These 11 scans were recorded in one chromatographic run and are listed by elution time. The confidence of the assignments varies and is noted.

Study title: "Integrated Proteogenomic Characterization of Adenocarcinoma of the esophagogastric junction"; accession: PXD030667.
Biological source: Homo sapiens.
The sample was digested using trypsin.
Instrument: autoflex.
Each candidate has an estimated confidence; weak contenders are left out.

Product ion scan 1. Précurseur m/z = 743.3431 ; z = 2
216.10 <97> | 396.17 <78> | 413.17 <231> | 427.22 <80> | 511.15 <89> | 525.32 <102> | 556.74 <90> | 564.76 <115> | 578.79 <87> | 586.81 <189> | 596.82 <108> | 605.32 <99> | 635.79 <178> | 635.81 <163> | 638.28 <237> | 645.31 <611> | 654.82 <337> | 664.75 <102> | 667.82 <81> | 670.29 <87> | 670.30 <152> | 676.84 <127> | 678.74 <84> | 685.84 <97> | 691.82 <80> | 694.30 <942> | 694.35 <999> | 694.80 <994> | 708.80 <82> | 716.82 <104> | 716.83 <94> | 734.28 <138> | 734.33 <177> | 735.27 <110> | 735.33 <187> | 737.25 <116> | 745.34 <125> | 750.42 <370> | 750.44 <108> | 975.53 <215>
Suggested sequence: SQGAS[Phospho]PQPQHQLK
Match confidence: firm, 99%
Precursor mass error: -3.8 ppm | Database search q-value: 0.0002 | Protein match: Homeobox protein cut-like 1 (CUX1, P39880) | Species: Homo sapiens | Cleavage: one end was not made by the enzyme
Interpreted peaks:
y6	750.42
y8	975.53
y11 2+	635.81
b2	216.10
b5	511.15
b12 2+	670.29
y11-H3PO4 2+	586.81
b5-H3PO4	413.17
b7-H3PO4	638.28
b8-H3PO4	735.33
b11-H3PO4 2+	564.76
p-H3PO4 2+	694.35
p-H2O 2+	734.33

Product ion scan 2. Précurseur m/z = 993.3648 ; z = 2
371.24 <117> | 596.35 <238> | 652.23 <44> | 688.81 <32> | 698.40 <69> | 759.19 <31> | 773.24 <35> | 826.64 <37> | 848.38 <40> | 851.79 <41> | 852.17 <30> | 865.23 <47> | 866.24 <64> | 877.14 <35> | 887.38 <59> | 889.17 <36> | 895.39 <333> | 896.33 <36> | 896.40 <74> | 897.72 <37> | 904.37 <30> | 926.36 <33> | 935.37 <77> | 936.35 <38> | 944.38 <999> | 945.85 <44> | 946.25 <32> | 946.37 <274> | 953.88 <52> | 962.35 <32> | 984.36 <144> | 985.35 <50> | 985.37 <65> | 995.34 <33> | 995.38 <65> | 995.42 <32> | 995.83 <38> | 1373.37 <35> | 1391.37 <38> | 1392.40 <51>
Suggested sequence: KTES[Phospho]GS[Phospho]DQSET[Phospho]PGAPVR
Match confidence: speculative, 30%
Alternatives: KT[Phospho]ESGS[Phospho]DQSET[Phospho]PGAPVR (speculative, 15%); KTES[Phospho]GS[Phospho]DQS[Phospho]ETPGAPVR (speculative, 10%); KT[Phospho]ES[Phospho]GSDQSET[Phospho]PGAPVR (speculative, 5%)
Interpreted peaks (first sequence):
y3	371.24
y6	596.35
b7	865.23
b6-H3PO4	652.23
b11-NH3	1373.37
p-H3PO4 2+	944.38
p-H2O 2+	984.36

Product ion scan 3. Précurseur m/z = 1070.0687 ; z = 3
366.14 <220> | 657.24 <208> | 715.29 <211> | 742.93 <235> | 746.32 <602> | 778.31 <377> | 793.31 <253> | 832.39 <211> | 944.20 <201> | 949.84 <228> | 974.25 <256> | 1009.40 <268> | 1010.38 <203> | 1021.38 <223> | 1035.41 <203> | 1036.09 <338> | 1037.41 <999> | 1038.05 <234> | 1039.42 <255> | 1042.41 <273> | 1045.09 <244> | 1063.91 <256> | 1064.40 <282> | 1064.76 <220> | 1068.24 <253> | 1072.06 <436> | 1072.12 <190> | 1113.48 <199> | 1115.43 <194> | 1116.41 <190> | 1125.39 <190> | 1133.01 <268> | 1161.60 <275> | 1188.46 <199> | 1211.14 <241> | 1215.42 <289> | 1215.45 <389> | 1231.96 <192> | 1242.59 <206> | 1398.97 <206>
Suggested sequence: unassigned

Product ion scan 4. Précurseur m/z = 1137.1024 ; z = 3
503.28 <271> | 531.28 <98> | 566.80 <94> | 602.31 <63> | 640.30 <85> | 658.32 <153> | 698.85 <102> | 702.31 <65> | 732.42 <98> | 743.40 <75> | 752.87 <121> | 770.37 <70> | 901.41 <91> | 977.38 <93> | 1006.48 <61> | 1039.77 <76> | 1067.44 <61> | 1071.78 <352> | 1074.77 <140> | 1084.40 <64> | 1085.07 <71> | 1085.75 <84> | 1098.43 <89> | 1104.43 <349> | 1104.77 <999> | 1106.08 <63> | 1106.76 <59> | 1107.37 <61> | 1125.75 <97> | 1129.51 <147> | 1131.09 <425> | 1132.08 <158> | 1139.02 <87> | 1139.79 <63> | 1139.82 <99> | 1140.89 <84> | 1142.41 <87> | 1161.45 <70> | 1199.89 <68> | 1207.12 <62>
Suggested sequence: GTGSGGQLQDLDC[Carbamidomethyl]S[Phospho]S[Phospho]S[Phospho]DDEGAAQNSTKPSATK
Match confidence: tentative, 45%
Alternatives: GTGSGGQLQDLDC[Carbamidomethyl]S[Phospho]SS[Phospho]DDEGAAQNS[Phospho]TKPSATK (speculative, 10%); GTGSGGQLQDLDC[Carbamidomethyl]S[Phospho]S[Phospho]SDDEGAAQNS[Phospho]TKPSATK (speculative, 10%); GTGSGGQLQDLDC[Carbamidomethyl]SS[Phospho]S[Phospho]DDEGAAQNS[Phospho]TKPSATK (speculative, 5%)
Interpreted peaks (first sequence):
y5	503.28
y7	732.42
y10 2+	531.28
y11 2+	566.80
y15 2+	752.87
y18 2+	977.38
y20 2+	1140.89
y30 3+	1084.40
b8	658.32
b10	901.41
b12	1129.51
b8-H2O	640.30
p-H3PO4 3+	1104.43
p-H2O 3+	1131.09
p-H3PO4 3+ isotope	1104.77

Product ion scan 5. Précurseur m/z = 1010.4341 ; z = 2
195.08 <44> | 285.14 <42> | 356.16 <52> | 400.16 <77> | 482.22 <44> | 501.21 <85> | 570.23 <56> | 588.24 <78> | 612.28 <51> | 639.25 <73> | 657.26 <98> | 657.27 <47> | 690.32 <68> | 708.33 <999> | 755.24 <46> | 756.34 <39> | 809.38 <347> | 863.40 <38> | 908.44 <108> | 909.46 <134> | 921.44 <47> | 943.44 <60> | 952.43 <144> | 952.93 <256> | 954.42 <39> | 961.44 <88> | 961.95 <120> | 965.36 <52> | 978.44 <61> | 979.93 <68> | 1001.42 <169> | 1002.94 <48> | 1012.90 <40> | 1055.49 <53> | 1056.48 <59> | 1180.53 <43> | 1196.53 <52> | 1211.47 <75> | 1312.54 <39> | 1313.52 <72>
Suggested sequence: FHDTSS[Phospho]PLM[Oxidation]VTPPSAEAH
Match confidence: good, 95%
Precursor mass error: +4.5 ppm | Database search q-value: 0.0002 | Protein match: Epidermal growth factor receptor substrate 15-like 1 (EPS15L1, Q9UBC2) | Species: Homo sapiens | Cleavage: one end was not made by the enzyme
Interpreted peaks:
y3	356.16
y7	708.33
y8	809.38
y9	908.44
y10	1055.49
b2	285.14
b3	400.16
b4	501.21
b5	588.24
b6	755.24
b8	965.36
b10	1211.47
b11	1312.54
y7-H2O	690.32
b5-H2O	570.23
b6-H3PO4	657.26
p-H3PO4 2+	961.44
p-H2O 2+	1001.42

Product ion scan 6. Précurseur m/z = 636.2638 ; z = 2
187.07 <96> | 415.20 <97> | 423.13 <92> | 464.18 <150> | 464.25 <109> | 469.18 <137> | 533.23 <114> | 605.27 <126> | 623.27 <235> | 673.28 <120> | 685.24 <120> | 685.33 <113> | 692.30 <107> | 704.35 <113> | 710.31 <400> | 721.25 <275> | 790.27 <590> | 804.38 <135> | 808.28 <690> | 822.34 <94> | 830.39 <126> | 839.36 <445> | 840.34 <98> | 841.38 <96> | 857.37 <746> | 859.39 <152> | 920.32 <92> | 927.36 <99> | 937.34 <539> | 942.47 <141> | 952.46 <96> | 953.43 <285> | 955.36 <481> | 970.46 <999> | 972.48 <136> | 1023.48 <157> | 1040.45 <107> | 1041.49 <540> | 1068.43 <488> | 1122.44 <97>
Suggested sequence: S[Phospho]PTGPSNSFLAN
Match confidence: good, 95%
Precursor mass error: -7.9 ppm | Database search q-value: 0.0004 | Protein match: Splicing factor 45 (RBM17, Q96I25) | Species: Homo sapiens | Cleavage: one end was not made by the enzyme
Interpreted peaks:
y4	464.25
b4	423.13
b7	721.25
b8	808.28
b9	955.36
b10	1068.43
y2-NH3	187.07
b7-H3PO4	623.27
b8-H3PO4	710.31
b8-H2O	790.27
b9-H3PO4	857.37
b9-H2O	937.34
b10-H3PO4	970.46
b11-H3PO4	1041.49
b11-NH3	1122.44
a9	927.36
a10	1040.45

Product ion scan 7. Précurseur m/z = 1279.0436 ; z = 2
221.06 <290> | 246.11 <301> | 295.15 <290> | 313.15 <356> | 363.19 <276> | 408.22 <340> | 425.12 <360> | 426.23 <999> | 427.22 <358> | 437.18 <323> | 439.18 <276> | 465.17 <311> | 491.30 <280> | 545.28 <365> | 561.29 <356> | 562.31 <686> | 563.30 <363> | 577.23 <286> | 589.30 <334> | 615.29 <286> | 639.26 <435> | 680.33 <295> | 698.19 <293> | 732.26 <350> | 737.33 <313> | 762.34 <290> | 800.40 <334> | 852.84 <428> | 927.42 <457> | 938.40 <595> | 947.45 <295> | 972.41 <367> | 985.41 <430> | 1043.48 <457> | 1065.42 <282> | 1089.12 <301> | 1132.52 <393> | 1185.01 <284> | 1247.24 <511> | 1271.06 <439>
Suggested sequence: LPNTYPNSSS[Phospho]PGPGGLGGSVHYATM[Oxidation]
Match confidence: speculative, 35%
Alternatives: LPNTYPNSS[Phospho]SPGPGGLGGSVHYATM[Oxidation] (speculative, 25%); LPNTYPNSS[Phospho]SPGPGGLGGSVH[Oxidation]YATM (speculative, 5%); LPNTYPNS[Phospho]SSPGPGGLGGSVHYATM[Oxidation] (speculative, 5%)
Interpreted peaks (first sequence):
y6	737.33
y9	938.40
b4	426.23
b5	589.30
b7	800.40
b4-H2O	408.22
b10-H3PO4	1043.48
int(PNT)	313.15

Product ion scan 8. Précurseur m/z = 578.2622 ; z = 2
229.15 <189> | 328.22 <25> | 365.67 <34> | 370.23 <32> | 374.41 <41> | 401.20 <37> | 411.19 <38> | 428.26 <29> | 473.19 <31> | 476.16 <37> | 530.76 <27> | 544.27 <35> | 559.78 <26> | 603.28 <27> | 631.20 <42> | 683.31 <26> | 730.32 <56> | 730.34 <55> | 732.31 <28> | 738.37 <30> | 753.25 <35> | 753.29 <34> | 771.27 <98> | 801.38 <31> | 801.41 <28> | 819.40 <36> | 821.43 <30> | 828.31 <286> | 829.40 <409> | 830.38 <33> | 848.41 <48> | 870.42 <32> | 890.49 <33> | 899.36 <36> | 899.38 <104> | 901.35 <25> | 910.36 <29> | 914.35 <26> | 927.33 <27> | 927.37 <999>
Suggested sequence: RC[Carbamidomethyl]SS[Phospho]SLGVPL
Match confidence: speculative, 35%
Alternatives: RC[Carbamidomethyl]S[Phospho]SSLGVPL (speculative, 25%); RC[Carbamidomethyl]SSS[Phospho]LGVPL (speculative, 20%)
Protein match: Dedicator of cytokinesis protein 6 (DOCK6, Q96HP0) | Species: Homo sapiens
Interpreted peaks (first sequence):
y2	229.15
y3	328.22
b7	828.31
b8	927.37
b4-H3PO4	473.19
b7-H3PO4 2+	365.67
b8-H3PO4	829.40
a8	899.38

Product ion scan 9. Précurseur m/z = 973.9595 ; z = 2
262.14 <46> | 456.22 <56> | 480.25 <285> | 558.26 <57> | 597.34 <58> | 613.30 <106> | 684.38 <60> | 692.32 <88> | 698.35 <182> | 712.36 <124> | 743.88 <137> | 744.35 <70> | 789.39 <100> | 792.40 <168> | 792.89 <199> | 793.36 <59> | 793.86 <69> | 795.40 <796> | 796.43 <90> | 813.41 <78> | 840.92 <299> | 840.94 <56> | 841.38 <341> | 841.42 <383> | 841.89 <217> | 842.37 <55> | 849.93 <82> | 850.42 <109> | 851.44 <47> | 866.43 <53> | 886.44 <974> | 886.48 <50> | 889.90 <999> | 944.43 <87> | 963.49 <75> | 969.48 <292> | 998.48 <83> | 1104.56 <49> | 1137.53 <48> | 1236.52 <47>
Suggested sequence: PAPPPYSAVT[Phospho]PPPDAFSR
Match confidence: fair, 80%
Alternatives: PAPPPYS[Phospho]AVTPPPDAFSR (speculative, 10%)
Protein match: Synaptopodin-2 (SYNPO2, Q9UMS6) | Species: Homo sapiens
Interpreted peaks (first sequence):
y4	480.25
y6	692.32
y7	789.39
y8	886.44
y15 2+	841.38
y16 2+	889.90
y9-H3PO4	969.48
y16-H3PO4 2+	840.92
b10-H3PO4	963.49
y16-H3PO4 2+ isotope	841.42

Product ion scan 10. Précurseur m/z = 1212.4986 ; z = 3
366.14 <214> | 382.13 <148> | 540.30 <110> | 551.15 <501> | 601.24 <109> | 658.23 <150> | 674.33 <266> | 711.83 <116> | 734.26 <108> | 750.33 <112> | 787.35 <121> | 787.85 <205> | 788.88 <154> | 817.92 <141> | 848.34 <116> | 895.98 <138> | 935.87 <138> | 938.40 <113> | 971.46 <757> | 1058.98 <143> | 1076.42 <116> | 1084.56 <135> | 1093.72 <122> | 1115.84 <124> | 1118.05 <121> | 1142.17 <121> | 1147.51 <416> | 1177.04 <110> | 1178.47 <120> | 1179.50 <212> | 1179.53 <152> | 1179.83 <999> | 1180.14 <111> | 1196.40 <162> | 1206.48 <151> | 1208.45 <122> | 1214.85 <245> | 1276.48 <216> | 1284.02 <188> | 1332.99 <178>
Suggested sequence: GS[Phospho]GES[Phospho]APSDTDASS[Phospho]EVERPGPGQILPAEPLDDSK
Match confidence: speculative, 15%
Alternatives: GS[Phospho]GES[Phospho]APSDTDAS[Phospho]SEVERPGPGQILPAEPLDDSK (speculative, 15%); GS[Phospho]GES[Phospho]APS[Phospho]DTDASSEVERPGPGQILPAEPLDDSK (speculative, 5%); GS[Phospho]GES[Phospho]APSDT[Phospho]DASSEVERPGPGQILPAEPLDDSK (speculative, 5%)
Interpreted peaks (first sequence):
y6	674.33
y9	971.46
y10	1084.56
b24 2+	1276.48
b25 2+	1332.99
b6-H3PO4	551.15
b25-H3PO4 2+	1284.02
p-H3PO4 3+	1179.83
p-H2O 3+	1206.48

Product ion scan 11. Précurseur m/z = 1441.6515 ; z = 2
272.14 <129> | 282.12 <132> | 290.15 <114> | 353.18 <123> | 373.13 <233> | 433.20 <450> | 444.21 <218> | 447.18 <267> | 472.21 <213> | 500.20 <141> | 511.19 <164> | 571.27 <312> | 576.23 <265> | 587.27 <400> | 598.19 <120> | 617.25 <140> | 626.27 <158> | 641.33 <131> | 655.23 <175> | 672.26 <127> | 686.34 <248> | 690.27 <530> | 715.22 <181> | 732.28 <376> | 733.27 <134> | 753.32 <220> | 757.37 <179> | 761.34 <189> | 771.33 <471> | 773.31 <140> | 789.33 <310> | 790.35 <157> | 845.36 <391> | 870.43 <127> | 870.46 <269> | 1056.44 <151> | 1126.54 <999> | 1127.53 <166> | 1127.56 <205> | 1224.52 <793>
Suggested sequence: M[Oxidation]VAEEGGVPADEVILVELY[Phospho]PS[Phospho]GFQR selected as M+1
Match confidence: tentative, 45%
Interpreted peaks:
b4	447.18
b5	576.23
b7	690.27
b8	789.33
b7-CH4SO	626.27
b7-H2O	672.26
b8-H2O	771.33
a3	290.15
a8	761.34